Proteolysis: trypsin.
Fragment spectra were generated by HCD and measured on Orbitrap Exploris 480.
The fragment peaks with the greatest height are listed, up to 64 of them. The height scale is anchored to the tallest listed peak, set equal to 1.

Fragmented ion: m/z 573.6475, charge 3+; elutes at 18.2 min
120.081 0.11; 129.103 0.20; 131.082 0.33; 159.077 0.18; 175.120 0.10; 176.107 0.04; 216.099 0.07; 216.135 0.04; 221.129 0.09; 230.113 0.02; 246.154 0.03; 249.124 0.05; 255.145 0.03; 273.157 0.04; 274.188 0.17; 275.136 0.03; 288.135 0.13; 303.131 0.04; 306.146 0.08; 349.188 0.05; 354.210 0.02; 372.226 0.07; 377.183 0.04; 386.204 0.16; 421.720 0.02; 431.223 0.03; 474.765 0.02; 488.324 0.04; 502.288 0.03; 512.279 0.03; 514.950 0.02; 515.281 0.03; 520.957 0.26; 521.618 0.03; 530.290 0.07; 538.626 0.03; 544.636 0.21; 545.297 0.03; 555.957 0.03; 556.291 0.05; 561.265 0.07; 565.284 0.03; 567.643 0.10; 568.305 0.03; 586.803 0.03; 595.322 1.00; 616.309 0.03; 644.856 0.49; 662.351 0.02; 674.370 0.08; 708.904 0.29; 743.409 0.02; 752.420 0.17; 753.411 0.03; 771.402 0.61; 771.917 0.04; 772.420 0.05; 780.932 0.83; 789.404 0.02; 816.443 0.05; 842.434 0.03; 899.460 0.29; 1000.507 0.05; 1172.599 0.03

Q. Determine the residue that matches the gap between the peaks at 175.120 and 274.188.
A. Spacing 99.068 -> valine (V), residue mass 99.068.

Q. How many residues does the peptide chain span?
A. The peptide has 16 residues.

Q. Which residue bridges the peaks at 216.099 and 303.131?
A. The residue matching the gap of 87.032 is serine (S), residue mass 87.032.

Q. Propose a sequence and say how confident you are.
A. SAGSKVPFRDGELTVR
Probability: 99%

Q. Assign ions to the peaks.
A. 595.322: y10++ | 780.932: y14++ | 771.402: y7-H2O+ | 644.856: y11++ | 131.082: a2+ | 708.904: y12++ | 520.957: y14+++ | 544.636: y15+++ | 159.077: b2+ | 274.188: y2+ | 752.420: y13++ | 386.204: y7-H2O++ | 120.081: Imm-F | 567.643: precursor-H2O+++ | 175.120: y1+ | 216.099: b3+ | 530.290: b6+ | 372.226: internal-GSKV | 772.420: y14-NH3++ | 816.443: y15++ | 488.324: y4+ | 216.135: internal-SK | 303.131: b4+ | 273.157: internal-GSK | 1172.599: y10-NH3+ | 586.803: y10-NH3++ | 512.279: b6-H2O+ | 431.223: b5+ | 616.309: b12++ | 255.145: internal-GSK-H2O | 275.136: a4+ | 743.409: y13-H2O++
Another precursor seems to contribute: FTGAPLGEEAR (2+), giving 249.124: b2+ | 306.146: b3+ | 377.183: b4+ | 561.265: y5+ | 842.434: y8+ | 899.460: y9+ | 1000.507: y10+